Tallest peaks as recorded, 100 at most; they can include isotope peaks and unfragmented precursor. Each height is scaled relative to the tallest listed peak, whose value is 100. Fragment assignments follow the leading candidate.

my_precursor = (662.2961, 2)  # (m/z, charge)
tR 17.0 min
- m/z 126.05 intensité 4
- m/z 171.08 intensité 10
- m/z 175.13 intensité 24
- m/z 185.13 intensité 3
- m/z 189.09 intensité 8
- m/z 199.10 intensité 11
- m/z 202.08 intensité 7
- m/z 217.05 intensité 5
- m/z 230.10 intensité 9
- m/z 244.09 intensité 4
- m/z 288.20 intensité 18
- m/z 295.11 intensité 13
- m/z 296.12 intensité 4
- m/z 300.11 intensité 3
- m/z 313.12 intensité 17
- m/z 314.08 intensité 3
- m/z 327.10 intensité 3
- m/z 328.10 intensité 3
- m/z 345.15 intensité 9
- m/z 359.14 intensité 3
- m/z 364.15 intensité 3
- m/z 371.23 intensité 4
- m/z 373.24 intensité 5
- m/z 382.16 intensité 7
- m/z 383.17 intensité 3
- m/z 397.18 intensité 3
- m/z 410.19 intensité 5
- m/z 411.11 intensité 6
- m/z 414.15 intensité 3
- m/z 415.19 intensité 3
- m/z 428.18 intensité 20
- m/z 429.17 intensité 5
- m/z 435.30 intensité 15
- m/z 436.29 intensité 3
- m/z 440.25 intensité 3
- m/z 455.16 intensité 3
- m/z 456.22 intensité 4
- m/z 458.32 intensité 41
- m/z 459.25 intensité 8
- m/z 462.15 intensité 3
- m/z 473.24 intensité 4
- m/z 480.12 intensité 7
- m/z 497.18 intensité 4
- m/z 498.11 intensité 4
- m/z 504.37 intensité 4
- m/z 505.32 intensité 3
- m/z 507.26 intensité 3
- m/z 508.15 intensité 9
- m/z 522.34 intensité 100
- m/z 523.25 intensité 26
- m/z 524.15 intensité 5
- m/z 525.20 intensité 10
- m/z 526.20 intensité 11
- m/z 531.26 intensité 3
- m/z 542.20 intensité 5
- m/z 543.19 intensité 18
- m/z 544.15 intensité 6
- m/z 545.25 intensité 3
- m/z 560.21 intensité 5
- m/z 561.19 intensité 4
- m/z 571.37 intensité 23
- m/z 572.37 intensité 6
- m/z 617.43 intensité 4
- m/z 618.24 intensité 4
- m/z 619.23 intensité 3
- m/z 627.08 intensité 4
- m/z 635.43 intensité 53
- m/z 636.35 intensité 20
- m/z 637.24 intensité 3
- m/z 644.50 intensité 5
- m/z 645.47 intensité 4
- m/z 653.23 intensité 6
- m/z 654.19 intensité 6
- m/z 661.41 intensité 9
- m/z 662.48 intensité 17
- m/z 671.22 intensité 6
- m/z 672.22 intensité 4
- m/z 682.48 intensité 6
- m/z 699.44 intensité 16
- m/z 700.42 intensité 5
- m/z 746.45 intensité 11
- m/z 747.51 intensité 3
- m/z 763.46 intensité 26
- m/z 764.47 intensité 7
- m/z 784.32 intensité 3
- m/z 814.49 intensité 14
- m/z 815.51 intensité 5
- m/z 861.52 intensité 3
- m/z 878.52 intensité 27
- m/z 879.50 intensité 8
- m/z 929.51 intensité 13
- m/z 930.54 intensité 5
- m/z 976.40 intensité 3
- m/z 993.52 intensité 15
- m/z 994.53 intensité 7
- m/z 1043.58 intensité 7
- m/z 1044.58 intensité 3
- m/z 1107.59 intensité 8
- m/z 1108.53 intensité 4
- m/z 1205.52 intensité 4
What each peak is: 175.13 = y_1 | 189.09 = a_2 | 199.10 = b_2-H2O | 217.05 = b_2 | 288.20 = y_2 | 313.12 = b_3-H2O | 428.18 = b_4-H2O | 435.30 = y_3 | 436.29 = y_3 isotope | 504.37 = y_4-H2O | 522.34 = y_4 | 523.25 = y_4 isotope | 543.19 = b_5-H2O | 617.43 = y_5-H2O | 635.43 = y_5 | 636.35 = y_5 isotope | 671.22 = b_6-H2O | 746.45 = y_6-NH3 | 747.51 = y_6-NH3 isotope | 763.46 = y_6 | 764.47 = y_6 isotope | 784.32 = b_7-H2O | 878.52 = y_7 | 879.50 = y_7 isotope | 993.52 = y_8 | 994.53 = y_8 isotope | 1107.59 = y_9 | 1108.53 = y_9 isotope
Peptide call: ESNDDQISM[Oxidation]IR
Confidence in the match: confident
Lower-ranked matches: none close
PTMs: oxidation on M9 | Monoisotopic mass: 1322.5772 Da | Precursor error: +0.3 ppm | Matched intensity: 51% | Backbone bonds with an ion: 9 of 10 | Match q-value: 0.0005 | From protein: cellulase (Ccel_0649, B8I7A6) | Precursor neutral mass: 1322.578 Da | Order taken from the database: E1-S2

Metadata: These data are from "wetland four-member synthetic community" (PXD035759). Recorded for this sample: organism: Ruminiclostridium cellulolyticum + Desulfovibrio vulgaris + Methanospirillum hungatei + Methanosaeta concilii; strain: H10 + Hildenborough + JF-1 + GP6; material: cells (quad-culture cell pellet); medium: modified VM medium with 10 g/L cellulose. Digest: trypsin. Acquisition details: instrument LTQ Orbitrap Elite, fragmentation HCD. Expect fragment mass errors of up to 0.5 m/z.